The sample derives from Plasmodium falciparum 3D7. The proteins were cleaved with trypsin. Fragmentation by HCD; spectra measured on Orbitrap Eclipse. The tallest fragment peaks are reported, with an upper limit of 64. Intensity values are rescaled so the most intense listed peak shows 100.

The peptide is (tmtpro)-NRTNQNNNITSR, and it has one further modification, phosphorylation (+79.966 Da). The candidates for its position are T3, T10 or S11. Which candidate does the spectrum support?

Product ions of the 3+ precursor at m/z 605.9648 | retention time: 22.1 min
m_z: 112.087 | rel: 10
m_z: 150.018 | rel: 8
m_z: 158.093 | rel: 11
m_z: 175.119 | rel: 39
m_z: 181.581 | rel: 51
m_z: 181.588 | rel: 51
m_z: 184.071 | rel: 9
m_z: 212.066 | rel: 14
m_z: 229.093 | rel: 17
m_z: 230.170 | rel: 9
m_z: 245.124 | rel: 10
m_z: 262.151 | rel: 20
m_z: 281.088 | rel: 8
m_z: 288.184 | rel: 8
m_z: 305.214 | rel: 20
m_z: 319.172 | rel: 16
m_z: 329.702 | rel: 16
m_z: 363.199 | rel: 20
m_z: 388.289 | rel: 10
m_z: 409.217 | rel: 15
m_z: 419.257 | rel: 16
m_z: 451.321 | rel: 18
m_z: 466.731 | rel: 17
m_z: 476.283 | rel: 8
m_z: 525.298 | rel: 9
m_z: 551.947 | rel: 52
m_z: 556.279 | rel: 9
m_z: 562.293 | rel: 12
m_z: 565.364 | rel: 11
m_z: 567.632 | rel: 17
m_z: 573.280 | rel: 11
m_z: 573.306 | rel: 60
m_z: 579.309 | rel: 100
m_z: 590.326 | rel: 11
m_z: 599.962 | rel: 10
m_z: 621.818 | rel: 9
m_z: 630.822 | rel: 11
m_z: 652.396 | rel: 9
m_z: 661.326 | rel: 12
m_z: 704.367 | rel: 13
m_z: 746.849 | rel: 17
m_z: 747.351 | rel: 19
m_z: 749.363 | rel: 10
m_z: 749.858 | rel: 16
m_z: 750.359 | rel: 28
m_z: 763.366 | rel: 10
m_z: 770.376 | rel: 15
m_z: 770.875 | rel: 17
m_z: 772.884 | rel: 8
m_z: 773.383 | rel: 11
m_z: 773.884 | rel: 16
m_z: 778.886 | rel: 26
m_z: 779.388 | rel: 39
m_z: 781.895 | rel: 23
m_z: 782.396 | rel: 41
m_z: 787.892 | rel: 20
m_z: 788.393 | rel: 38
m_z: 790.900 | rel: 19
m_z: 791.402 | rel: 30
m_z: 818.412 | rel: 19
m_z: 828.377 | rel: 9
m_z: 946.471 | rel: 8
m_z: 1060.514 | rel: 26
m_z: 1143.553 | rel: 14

(tmtpro)-NRT(ph)NQNNNITSR, with T3 as the site. Putting the modification on T3 matches y3+ at 363.199, y7+ at 818.412 and y9+ at 1060.514; putting it on T10 does not. ion(s): y2+ at 262.151, y3+ at 363.199 and y9+ at 1060.514 | fits: T3 | does not fit: S11.

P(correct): 99%
Annotated peaks: 112.09 [imm(R-NH3)], 158.09 [y1-NH3+], 175.12 [y1+], 245.12 [y2-NH3+], 262.15 [y2+], 288.18 [b2++], 305.21 [intact tag], 329.70 [b3-H3PO4++], 363.20 [y3+], 419.26 [b1+], 476.28 [y4+], 573.31 [precursor-H3PO4+++], 590.33 [y5+], 599.96 [precursor-H2O+++], 621.82 [b8-H3PO4++], 704.37 [y6+], 818.41 [y7+], 946.47 [y8+], 1060.51 [y9+], 1143.55 [y10-H3PO4+]